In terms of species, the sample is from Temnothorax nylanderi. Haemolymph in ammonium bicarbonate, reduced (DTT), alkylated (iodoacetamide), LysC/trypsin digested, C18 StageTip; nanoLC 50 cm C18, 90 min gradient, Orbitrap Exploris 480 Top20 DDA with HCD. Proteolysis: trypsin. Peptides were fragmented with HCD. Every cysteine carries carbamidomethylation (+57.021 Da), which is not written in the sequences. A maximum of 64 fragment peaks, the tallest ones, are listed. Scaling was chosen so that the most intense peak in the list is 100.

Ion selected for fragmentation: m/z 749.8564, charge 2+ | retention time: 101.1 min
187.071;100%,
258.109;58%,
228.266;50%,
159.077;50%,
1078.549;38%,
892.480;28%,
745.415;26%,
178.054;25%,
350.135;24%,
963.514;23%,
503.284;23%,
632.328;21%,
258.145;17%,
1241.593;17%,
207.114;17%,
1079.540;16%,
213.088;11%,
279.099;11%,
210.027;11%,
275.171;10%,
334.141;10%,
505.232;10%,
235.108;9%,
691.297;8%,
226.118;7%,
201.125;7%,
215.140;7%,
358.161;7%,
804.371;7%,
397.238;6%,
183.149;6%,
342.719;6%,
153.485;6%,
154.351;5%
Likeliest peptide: DAAYDAFLEDLQK
Conf.: 0.99
Elemental formula: C67H99N15O24; Precursor error: -0.3 ppm; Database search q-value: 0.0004; Precursor neutral mass: 1497.698 Da
Peak assignments: a2+ (159.077); b2+ (187.071); int. AY-CO (207.114); int. AY (235.108); b3+ (258.109); y2-NH3+ (258.145); y2+ (275.171); int. YD (279.099); int. DAF (334.141); int. AYD (350.135); int. LED (358.161); y4+ (503.284); int. FLED (505.232); y5+ (632.328); y6+ (745.415); y7+ (892.480); y8+ (963.514); y9+ (1078.549); y10+ (1241.593)